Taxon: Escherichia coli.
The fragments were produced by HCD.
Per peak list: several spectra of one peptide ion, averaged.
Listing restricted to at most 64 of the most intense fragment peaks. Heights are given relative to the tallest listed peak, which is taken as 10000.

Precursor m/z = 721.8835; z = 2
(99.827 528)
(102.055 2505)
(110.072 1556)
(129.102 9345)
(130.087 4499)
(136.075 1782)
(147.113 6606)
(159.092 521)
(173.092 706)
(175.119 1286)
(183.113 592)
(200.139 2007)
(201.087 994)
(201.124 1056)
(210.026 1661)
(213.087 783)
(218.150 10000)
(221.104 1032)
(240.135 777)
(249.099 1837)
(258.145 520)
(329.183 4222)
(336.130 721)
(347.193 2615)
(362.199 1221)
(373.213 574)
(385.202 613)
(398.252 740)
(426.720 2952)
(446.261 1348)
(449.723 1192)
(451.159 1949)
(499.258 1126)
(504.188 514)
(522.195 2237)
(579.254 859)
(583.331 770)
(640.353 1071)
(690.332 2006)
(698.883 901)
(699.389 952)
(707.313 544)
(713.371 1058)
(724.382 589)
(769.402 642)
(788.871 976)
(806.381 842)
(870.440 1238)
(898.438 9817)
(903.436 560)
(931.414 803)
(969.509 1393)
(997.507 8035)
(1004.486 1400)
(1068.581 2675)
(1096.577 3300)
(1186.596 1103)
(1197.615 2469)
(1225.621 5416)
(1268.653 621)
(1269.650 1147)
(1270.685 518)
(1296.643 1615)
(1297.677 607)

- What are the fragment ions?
  147.11 y1 +K
218.15 y2 +A
347.19 y3 +E
446.26 y4 +V
398.25 b3 +RIQ
583.33 b5 +NA
640.35 b6 +G
769.40 b7 +T[Formyl]
385.20 b7++
898.44 b8 +E
449.72 b8++
997.51 b9 +V
499.26 b9++
1096.58 b10 +V
1225.62 b11 +E
129.10 y1-H2O
130.09 y1-NH3
200.14 y2-H2O
201.12 y2-NH3
329.18 y3-H2O
1268.65 y12-H2O
870.44 a8
969.51 a9
1068.58 a10
1197.62 a11
713.37 precursor-NH3++
173.09 internal EA-CO
201.09 internal EA
102.06 immonium E

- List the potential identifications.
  {"RIQNAGT[Formyl]EVVEAK": "secure"}

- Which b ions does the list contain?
  b3, b5, b6, b7, b8, b9, b10 and b11.

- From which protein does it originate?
  Malate dehydrogenase (mdh, P61889), residues 205 to 217.